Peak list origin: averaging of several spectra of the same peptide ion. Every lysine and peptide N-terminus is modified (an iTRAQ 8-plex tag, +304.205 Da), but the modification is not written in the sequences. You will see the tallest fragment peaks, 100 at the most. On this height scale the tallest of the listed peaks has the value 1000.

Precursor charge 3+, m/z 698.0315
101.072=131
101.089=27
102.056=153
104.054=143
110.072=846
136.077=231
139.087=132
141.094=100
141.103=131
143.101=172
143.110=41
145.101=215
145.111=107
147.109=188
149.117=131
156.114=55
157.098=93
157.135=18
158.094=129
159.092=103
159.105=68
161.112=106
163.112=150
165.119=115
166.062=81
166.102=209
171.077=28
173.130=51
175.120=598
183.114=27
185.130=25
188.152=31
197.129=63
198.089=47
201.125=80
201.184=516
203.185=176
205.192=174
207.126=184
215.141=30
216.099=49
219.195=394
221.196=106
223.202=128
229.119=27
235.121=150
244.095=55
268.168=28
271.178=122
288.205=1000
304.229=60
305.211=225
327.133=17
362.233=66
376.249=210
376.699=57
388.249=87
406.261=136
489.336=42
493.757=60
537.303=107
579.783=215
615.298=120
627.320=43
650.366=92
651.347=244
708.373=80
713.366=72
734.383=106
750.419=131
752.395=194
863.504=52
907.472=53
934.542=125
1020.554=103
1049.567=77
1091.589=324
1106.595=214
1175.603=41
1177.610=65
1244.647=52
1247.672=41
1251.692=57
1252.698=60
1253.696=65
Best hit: TMNTPHGDAITVFDLR
Probability: 99%
PTMs: only the fixed ones
Elemental formula: C84[13C]7H146N25[15N]O28S
Monoisotopic mass: 2091.0726 Da
Residues the ladder does not order: P5-H6, T11-D14
Fragment assignments:
104.054,immonium M
110.072,immonium H
157.135,AI-CO internal
158.094,y1-NH3+
173.130,TV-CO internal
175.120,y1+
183.114,TV-H2O internal
185.130,AI internal
197.129,IT-H2O internal
198.089,NT-H2O internal
201.125,TV internal
207.126,PH-CO internal
215.141,IT internal
216.099,NT internal
229.119,DL internal
235.121,PH internal
244.095,GDA internal
271.178,y2-NH3+
288.205,y2+
305.211,tag ion
406.261,b1+
493.757,b6++
537.303,b2+
579.783,b8++
615.298,b9++
651.347,b3+
713.366,b11-H2O++
734.383,b4-H2O+
750.419,y6+
752.395,b4+
863.504,y7+
934.542,y8+
1049.567,y9+
1106.595,y10+

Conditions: Biological source: Escherichia coli. The spectra were recorded with HCD fragmentation.